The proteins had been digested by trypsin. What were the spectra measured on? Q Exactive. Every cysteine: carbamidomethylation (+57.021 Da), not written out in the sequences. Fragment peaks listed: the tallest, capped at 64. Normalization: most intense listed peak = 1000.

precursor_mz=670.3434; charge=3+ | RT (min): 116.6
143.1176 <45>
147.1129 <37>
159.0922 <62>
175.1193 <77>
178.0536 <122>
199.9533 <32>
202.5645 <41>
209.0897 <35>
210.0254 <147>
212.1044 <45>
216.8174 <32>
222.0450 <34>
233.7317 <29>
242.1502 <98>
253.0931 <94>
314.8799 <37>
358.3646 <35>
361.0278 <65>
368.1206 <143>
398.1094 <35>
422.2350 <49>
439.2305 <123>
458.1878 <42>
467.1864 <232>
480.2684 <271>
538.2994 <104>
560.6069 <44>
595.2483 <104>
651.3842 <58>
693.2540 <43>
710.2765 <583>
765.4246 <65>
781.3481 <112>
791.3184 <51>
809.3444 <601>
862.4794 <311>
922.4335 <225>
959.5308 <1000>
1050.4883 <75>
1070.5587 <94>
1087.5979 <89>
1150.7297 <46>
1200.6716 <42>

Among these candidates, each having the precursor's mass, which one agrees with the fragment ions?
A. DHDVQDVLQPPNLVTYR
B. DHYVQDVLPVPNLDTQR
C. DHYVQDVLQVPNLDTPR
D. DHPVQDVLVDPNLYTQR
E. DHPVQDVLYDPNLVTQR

DHDVQDVLQPPNLVTYR, candidate A. The number of matched b and y ions is 18 for A, 2 for B, 2 for C, 2 for D and 2 for E.

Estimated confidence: 0.99
Peak assignments: [(175.1193, "y1"), (439.2305, "y3"), (538.2994, "y4"), (651.3842, "y5"), (765.4246, "y6"), (862.4794, "y7"), (959.5308, "y8"), (480.2684, "y8²⁺"), (1087.5979, "y9"), (1200.6716, "y10"), (253.0931, "b2"), (368.1206, "b3"), (467.1864, "b4"), (595.2483, "b5"), (710.2765, "b6"), (809.3444, "b7"), (922.4335, "b8"), (1050.4883, "b9"), (1070.5587, "y9-NH3"), (693.2540, "b6-NH3"), (781.3481, "a7"), (212.1044, "int PN"), (242.1502, "int LQ"), (458.1878, "int DVQD")]